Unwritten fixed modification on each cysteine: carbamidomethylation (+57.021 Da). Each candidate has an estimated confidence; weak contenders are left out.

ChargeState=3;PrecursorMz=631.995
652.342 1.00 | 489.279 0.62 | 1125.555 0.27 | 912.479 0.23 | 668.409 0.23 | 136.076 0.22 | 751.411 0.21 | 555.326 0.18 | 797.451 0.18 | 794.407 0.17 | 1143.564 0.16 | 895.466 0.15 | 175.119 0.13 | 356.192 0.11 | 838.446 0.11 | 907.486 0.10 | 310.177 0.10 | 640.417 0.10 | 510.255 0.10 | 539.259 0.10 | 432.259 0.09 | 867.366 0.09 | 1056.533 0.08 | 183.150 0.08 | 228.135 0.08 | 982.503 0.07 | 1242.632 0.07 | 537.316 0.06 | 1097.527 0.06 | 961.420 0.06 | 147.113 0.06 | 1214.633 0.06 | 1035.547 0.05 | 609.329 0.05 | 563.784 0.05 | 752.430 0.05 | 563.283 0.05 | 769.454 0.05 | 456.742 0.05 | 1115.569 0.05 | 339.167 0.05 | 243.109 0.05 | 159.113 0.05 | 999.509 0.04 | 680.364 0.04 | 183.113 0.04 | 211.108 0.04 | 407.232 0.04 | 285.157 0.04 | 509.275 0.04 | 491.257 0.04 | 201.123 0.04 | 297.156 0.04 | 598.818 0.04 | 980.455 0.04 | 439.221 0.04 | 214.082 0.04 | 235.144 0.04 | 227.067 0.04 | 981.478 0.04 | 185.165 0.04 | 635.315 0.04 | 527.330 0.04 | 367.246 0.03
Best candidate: RPISTIEDSGSVYGGSIR 0.99
Elemental formula: C80H132N24O29 | Calculated mass: 1892.9592 Da | Bonds covered: 12 of 17 | Observed mass: 1892.963 Da | Stretches of unproven order: R1-I3, S4-T5, G15-I17
Fragment annotation: 652.342 -> y6, 489.279 -> y5, 1125.555 -> b11-H2O, 912.479 -> b8, 668.409 -> b6, 136.076 -> imm Y, 751.411 -> y7, 555.326 -> b5, 797.451 -> b7, 1143.564 -> b11, 895.466 -> y9, 175.119 -> y1, 838.446 -> y8, 640.417 -> a6, 432.259 -> y4, 1056.533 -> b10, 982.503 -> y10, 1242.632 -> b12, 537.316 -> b5-H2O, 1097.527 -> y11, 1214.633 -> a12, 563.784 -> b11-H2O++ isotope, 563.283 -> b11-H2O++, 769.454 -> a7, 456.742 -> b8++, 1115.569 -> a11, 999.509 -> b9, 183.113 -> int IS-H2O, 491.257 -> b9-H2O++, 201.123 -> int IS, 635.315 -> y6-NH3, 527.330 -> a5, 367.246 -> b3
Likely also present: LNQINAVAEYK, 2+, precursor 631.84. Ions: 147.113 -> y1, 228.135 -> b2, 310.177 -> y2, 356.192 -> b3, 439.221 -> y3, 510.255 -> y4, 609.329 -> y5, 680.364 -> y6, 794.407 -> y7, 907.486 -> y8, 1035.547 -> y9

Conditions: Apparently 1 µg total protein injected on a Q Exactive with a 12 cm column at room temperature; acetic acid may have been used in extraction. The sample was digested using trypsin. Fragmentation | HCD.